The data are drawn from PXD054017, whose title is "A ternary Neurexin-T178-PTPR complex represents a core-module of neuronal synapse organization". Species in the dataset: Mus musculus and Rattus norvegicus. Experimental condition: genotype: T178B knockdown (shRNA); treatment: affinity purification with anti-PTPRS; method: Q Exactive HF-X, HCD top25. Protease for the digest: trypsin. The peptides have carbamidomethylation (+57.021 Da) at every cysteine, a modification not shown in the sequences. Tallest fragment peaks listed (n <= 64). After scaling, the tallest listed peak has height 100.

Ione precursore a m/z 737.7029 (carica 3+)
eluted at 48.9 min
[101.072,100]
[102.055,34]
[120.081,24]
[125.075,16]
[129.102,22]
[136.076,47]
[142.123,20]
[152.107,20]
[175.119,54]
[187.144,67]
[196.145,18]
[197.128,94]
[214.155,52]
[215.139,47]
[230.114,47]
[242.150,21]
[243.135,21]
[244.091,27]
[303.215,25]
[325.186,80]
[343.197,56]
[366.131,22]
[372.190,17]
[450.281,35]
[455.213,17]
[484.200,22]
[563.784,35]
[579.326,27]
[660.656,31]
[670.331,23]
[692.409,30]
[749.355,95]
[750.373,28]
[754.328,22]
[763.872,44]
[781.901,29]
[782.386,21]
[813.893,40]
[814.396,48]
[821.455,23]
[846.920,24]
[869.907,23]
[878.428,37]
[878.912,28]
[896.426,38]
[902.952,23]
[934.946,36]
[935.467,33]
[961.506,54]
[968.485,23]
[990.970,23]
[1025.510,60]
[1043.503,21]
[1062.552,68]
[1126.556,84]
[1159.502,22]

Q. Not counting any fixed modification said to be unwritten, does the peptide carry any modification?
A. Yes, it has oxidation on M13.

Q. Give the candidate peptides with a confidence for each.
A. LTQIETGENVTGM(ox)ELEFKR (secure, 99%)

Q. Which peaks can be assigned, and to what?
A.
m/z 175.119: y1
m/z 303.215: y2
m/z 450.281: y3
m/z 579.326: y4
m/z 692.409: y5
m/z 821.455: y6
m/z 968.485: y7
m/z 1025.510: y8
m/z 1126.556: y9
m/z 563.784: y9(2+)
m/z 670.331: y11(2+)
m/z 813.893: y14(2+)
m/z 934.946: y16(2+)
m/z 215.139: b2
m/z 343.197: b3
m/z 961.506: y8-CH4SO
m/z 1062.552: y9-CH4SO
m/z 869.907: y15-NH3(2+)
m/z 902.952: y16-CH4SO(2+)
m/z 197.128: b2-H2O
m/z 325.186: b3-H2O
m/z 187.144: a2
m/z 214.155: internal-QI-CO
m/z 230.114: internal-TQ
m/z 242.150: internal-QI
m/z 243.135: internal-IE
m/z 244.091: internal-EN
m/z 372.190: internal-NVTG
m/z 101.072: imm. Q
m/z 102.055: imm. E
m/z 120.081: imm. F
m/z 814.396: y14(2+) 13C

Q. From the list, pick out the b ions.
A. b2 and b3.

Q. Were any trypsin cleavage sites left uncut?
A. 1, after K18.

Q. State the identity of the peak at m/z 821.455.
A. m/z 821.455 is identified as y6, representing the last 6 residues (ELEFKR), charge 1+.